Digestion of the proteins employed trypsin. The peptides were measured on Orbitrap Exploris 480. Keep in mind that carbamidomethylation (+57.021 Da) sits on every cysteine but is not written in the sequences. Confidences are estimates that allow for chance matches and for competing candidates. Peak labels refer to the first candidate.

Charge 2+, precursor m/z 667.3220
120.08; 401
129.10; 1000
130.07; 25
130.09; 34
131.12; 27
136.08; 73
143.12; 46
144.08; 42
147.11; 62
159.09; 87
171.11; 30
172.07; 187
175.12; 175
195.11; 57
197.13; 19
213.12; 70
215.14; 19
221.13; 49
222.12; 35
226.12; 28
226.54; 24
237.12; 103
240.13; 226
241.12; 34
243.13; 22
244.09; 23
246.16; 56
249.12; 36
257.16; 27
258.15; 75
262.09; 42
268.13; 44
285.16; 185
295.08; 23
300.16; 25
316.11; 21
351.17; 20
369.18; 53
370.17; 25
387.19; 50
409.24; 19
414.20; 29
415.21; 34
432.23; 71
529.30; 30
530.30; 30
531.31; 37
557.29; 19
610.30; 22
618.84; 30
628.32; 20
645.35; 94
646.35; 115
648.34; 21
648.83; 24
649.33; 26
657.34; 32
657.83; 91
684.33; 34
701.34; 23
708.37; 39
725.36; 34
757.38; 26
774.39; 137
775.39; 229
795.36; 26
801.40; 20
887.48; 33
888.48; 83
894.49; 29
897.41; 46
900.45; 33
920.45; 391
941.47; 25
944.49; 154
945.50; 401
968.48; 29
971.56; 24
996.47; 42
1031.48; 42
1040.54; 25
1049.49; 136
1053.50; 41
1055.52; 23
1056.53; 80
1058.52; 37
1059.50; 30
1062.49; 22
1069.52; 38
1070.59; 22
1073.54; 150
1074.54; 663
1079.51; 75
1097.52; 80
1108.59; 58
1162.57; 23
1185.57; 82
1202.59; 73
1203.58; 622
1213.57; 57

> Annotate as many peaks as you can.
  120.08 Imm-F
  144.08 a2
  172.07 b2
  237.12 y2
  257.16 a3
  268.13 b3-NH3
  285.16 b3
  300.16 int GLE
  414.20 b4
  610.30 y11 2+
  684.33 int PDRDVT
  708.37 y6
  897.41 b8
  920.45 y8
  968.48 a9
  996.47 b9
  1031.48 y9-H2O
  1049.49 y9
  1079.51 b10-H2O
  1097.52 b10
  1162.57 y10

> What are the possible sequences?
{"NGLEPDRDVTFA": "99%"}